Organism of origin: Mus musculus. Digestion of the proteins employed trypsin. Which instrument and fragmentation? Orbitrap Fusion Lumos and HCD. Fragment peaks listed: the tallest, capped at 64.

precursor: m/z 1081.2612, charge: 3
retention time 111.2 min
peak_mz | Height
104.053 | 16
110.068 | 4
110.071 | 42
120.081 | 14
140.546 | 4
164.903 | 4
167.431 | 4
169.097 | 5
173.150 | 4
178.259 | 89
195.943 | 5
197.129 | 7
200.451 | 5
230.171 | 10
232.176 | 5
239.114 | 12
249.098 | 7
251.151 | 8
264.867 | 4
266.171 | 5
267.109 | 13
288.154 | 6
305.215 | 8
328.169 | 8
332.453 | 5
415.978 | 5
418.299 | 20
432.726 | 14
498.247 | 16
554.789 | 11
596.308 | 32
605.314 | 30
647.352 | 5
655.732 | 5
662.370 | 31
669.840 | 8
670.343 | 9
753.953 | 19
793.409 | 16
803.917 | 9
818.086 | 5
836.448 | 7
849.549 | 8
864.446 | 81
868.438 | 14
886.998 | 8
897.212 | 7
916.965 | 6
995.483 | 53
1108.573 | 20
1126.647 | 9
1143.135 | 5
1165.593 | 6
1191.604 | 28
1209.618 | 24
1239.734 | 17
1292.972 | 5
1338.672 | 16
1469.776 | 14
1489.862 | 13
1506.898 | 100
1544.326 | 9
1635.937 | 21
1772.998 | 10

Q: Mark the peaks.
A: y4 849.549 | y6 +YN 1126.647 | y7 +L 1239.734 | y10 +PAV 1506.898 | y10^2 753.953 | y11 +E 1635.937 | y12 +H 1772.998 | y12^2 886.998 | b1 +[TMTpro]-I 418.299 | b3 +ED 662.370 | b4 +M 793.409 | b5 +A 864.446 | b6 +M 995.483 | b7 +L 1108.573 | b8 +T 1209.618 | b10 +FL 1469.776 | b11^2 +H 803.917 | b12^2 +E 868.438 | b13^2 +P 916.965 | y10-NH3 1489.862 | b8-H2O 1191.604 | b9-H2O 1338.672 | a5 836.448 | internal-PA 169.097 | internal-HE-CO 239.114 | internal-HE-H2O 249.098 | internal-LH 251.151 | internal-HE 267.109 | imm(M) 104.053 | imm(H) 110.071 | imm(F) 120.081 | intact tag 305.215

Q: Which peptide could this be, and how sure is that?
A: [TMTpro]-IEDMAMLTFLHEPAVLYNLK[TMTpro]ER
Estimated probability: 99%

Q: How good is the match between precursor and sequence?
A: Using the theoretical m/z of 1081.2585, one obtains an error of +2.5 ppm.